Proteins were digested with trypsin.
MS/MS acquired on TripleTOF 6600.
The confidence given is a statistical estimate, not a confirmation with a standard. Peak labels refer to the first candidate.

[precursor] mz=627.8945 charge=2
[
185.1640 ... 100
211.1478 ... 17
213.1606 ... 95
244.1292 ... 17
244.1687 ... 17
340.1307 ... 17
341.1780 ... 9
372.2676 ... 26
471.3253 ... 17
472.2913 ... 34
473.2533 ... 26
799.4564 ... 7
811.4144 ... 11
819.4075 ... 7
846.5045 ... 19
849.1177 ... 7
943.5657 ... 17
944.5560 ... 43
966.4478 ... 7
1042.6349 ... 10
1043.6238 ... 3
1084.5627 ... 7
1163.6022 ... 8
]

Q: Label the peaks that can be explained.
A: {"a2": 185.16, "b2": 213.16, "y2": 244.17, "y3": 372.27, "y4": 471.33, "y8++": 472.29, "y7": 846.50, "y8": 943.57, "y9": 1042.63}

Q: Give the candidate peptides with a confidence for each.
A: VLVPLDFVKPK
Estimated probability: 99%